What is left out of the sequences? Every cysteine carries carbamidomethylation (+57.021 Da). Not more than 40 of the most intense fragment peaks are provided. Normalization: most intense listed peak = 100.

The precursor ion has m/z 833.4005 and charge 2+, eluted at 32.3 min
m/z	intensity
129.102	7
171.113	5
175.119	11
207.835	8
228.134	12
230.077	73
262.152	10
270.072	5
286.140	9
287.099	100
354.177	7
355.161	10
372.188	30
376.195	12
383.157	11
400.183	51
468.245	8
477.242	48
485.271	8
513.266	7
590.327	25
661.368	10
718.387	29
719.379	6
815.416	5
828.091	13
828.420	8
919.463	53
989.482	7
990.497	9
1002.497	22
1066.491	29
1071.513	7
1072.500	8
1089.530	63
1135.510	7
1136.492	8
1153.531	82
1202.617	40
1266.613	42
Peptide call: NDGLLSM[Oxidation]SNGAITNSR [0.99]
Monoisotopic mass: 1664.7788 Da; Mass error: +4.6 ppm; Measured neutral mass: 1664.786 Da; Order not fixed by the main ion series: N1-D2, S8-N9
Fragment matches: y1 at 175.119 | y2 at 262.152 | y3 at 376.195 | y4 at 477.242 | y5 at 590.327 | y6 at 661.368 | y7 at 718.387 | y9 at 919.463 | y10 at 1066.491 | y11 at 1153.531 | y12 at 1266.613 | b2 at 230.077 | b3 at 287.099 | b4 at 400.183 | b5 at 513.266 | y10-CH4SO at 1002.497 | y11-CH4SO at 1089.530 | y11-H2O at 1135.510 | y11-NH3 at 1136.492 | y12-CH4SO at 1202.617 | b3-NH3 at 270.072 | b4-NH3 at 383.157 | a4 at 372.188 | a5 at 485.271 | int GL at 171.113 | int DGL at 286.140

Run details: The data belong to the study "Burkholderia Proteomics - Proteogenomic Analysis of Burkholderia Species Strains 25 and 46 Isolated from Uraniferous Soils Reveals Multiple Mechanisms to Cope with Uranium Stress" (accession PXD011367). The sample material stems from Burkholderia sp. H5.7(2011). The sample: strain: SRS-46; genome: SAMN08567954; material: cells; treatment: uranyl nitrate; dose: 1000 µM uranium; time: 1 day; medium: 4 M medium with 0.04% yeast extract. Proteolysis was carried out with trypsin. Instrument of acquisition: Q Exactive.